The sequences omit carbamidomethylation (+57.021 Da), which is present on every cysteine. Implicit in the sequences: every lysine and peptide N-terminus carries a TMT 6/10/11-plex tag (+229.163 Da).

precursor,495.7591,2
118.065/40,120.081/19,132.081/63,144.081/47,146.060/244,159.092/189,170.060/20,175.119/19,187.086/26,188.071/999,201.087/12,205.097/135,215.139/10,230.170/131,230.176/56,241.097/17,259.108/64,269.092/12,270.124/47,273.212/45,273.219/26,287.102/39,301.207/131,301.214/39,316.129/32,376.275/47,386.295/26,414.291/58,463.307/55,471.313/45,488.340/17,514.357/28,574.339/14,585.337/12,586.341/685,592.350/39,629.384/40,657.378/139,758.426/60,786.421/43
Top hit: AIGDAEW
ID confidence: 99%
Modified residues: only the fixed ones | Chemical formula: C42[13C]4H68N9[15N]O14 | Share of listed intensity explained: 48% | Backbone bonds with an ion: 6 of 6 | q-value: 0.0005 | Stretches of unproven order: none
Identified fragments:
mz,ion
205.097,y1
301.207,b1
414.291,b2
471.313,b3
586.341,b4
657.378,b5
786.421,b6
187.086,y1-H2O
316.129,y2-H2O
273.212,a1
386.295,a2
629.384,a5
758.426,a6
201.087,internal AE
159.092,imm(W)
230.170,intact tag

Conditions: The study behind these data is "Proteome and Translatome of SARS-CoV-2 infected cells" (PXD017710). The sample was obtained from Homo sapiens. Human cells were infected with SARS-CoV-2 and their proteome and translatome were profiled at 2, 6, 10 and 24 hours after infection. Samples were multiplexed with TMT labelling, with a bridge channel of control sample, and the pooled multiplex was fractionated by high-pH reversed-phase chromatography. Conditions of this sample: run type: fraction series; material: cells; fraction: 1. Digested with trypsin. MS/MS on Q Exactive HF, fragmentation by HCD.